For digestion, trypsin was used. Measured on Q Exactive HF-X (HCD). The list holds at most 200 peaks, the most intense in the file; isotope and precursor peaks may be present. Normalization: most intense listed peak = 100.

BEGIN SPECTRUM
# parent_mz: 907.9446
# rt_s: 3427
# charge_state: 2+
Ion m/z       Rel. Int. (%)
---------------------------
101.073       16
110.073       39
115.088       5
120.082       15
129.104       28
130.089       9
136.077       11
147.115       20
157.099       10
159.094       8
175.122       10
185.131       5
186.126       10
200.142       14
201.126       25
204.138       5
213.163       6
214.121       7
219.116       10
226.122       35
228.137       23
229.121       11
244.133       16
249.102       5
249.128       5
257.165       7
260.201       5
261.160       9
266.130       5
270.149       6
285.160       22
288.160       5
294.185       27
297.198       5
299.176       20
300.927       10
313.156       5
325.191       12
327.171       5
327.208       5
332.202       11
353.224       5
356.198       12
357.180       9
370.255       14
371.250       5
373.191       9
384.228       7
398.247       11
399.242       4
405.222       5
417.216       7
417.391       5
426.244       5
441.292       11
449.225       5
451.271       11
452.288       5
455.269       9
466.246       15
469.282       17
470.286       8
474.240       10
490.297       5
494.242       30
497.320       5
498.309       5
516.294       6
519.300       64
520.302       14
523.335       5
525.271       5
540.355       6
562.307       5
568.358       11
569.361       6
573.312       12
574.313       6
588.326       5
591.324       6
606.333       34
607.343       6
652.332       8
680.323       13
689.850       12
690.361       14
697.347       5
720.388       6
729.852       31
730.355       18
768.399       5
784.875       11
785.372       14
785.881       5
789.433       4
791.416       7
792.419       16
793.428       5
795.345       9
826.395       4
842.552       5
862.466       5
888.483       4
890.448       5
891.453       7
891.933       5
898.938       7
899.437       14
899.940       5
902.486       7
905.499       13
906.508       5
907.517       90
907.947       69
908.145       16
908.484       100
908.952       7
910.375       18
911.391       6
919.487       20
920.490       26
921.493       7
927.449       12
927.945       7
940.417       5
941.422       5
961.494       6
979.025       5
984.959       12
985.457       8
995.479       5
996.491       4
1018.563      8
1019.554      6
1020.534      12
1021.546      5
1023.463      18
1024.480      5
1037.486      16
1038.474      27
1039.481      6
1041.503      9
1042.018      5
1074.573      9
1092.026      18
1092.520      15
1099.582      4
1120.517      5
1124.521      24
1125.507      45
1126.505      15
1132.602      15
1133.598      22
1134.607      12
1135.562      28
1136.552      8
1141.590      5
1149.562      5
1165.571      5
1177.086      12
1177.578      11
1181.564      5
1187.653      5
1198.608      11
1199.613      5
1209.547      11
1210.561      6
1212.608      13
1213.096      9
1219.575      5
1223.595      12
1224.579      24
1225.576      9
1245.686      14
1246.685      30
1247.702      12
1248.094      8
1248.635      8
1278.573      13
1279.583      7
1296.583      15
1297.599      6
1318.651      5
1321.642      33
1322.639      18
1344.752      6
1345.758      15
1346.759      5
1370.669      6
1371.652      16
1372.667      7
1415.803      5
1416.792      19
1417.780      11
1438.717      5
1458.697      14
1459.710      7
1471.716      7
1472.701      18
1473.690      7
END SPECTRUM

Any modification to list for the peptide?
None to report.

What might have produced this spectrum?
DIQHWDDLWSPQFK 99%

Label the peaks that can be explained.
147.115,y1
294.185,y2
519.300,y4
606.333,y5
792.419,y6
905.499,y7
1020.534,y8
1135.562,y9
1321.642,y10
1458.697,y11
729.852,y11++
229.121,b2
357.180,b3
494.242,b4
680.323,b5
795.345,b6
910.375,b7
1023.463,b8
1209.547,b9
1296.583,b10
129.104,y1-H2O
130.089,y1-NH3
405.222,y3-NH3
588.326,y5-H2O
888.483,y7-NH3
784.875,y12-H2O++
785.372,y12-NH3++
1278.573,b10-H2O
201.126,a2
466.246,a4
652.332,a5
898.938,prec-H2O++
899.437,prec-NH3++
313.156,int SPQ
373.191,int PQF
101.073,immonium Q
110.073,immonium H
120.082,immonium F
159.094,immonium W
520.302,y4 13C
730.355,y11++ 13C
785.881,y12-NH3++ 13C
793.428,y6 13C
899.940,prec-NH3++ 13C
906.508,y7 13C
1021.546,y8 13C
1210.561,b9 13C
1279.583,b10-H2O 13C
1322.639,y10 13C
1459.710,y11 13C
Likely also present: LAGGVAVINVGAATETELK, 2+, precursor 907.02. Ions: b2 185.131, y2 260.201, b4 299.176, b5 398.247, b6 469.282, y4 490.297, y6 720.388, y8 862.466, y9 919.487, y11 1132.602, y12 1245.686, y13 1344.752